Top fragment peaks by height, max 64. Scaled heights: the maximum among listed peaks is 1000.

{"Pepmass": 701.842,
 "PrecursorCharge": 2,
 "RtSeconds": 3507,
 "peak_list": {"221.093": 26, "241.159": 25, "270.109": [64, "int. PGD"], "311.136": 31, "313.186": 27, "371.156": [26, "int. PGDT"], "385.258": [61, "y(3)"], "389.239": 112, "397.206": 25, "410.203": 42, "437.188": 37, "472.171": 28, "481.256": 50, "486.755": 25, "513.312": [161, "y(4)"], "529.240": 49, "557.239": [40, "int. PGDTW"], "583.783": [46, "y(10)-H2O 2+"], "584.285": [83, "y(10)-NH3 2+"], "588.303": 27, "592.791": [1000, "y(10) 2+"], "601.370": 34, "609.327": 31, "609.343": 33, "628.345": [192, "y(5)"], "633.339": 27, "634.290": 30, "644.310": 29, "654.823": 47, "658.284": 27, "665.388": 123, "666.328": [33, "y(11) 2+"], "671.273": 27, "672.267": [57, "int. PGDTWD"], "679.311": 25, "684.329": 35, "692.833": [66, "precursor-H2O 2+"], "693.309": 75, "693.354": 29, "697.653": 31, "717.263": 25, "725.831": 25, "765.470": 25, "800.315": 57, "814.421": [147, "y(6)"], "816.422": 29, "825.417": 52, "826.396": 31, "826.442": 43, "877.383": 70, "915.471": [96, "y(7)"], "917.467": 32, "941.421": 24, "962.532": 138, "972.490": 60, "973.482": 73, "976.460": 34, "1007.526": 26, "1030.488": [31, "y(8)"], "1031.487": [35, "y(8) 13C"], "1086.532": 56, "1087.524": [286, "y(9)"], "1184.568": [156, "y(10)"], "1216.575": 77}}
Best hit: AFPGDTWDQPLR
Assignment confidence: secure, 99%
Could also be: none
Theoretical neutral mass: 1401.6677 Da; Explained intensity: 57%; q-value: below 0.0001; Order not fixed by the main ion series: P10-R12
Further peaks fit a co-eluting peptide: SVENFC[+57.0215]YILEK/2 at m/z 701.34, with 389.239 -> y(3); 665.388 -> y(5); 825.417 -> y(6); 972.490 -> y(7); 1086.532 -> y(8)

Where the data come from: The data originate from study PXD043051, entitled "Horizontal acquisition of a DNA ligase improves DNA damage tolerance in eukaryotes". The sample was prepared from Adineta vaga. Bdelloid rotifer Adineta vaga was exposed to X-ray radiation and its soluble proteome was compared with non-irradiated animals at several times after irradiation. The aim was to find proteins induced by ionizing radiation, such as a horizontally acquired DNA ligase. Conditions of this sample: material: whole animal soluble protein extract. Digestion was done with trypsin. The instrument used was timsTOF Pro.